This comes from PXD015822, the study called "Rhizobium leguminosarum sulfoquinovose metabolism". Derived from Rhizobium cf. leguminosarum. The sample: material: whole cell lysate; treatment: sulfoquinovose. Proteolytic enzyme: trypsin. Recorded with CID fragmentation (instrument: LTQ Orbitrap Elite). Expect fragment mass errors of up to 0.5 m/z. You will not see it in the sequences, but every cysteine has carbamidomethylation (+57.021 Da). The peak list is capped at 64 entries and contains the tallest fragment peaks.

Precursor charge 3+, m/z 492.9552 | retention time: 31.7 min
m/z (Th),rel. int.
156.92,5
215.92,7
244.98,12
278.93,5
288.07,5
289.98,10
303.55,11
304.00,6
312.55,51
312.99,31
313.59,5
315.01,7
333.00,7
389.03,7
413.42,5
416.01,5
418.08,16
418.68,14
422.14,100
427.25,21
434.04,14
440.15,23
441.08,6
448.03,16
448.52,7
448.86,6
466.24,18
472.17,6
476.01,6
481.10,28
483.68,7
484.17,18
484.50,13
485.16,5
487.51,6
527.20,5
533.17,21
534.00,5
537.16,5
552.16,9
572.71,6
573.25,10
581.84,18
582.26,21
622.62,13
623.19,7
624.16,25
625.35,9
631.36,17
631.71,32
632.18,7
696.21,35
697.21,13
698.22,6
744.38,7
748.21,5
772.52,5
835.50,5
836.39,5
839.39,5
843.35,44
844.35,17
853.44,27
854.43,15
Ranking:
1) NTVSKPIIPSPAPR (90%)
Calculated mass: 1475.8460 Da | Backbone bonds with an ion: 5 of 13 | Order not shown by the fragments: N1-T2, S4-I8, P11-R14
Interpreted peaks: 422.14 (y4-H2O), 312.55 (y6 2+), 631.71 (y12 2+), 853.44 (b8), 624.16 (y6), 440.15 (y4), 582.26 (y11 2+), 427.25 (b8 2+), 854.43 (b8 isotope), 625.35 (y6 isotope), 315.01 (b3), 215.92 (b2), 441.08 (y4 isotope), 527.20 (y5)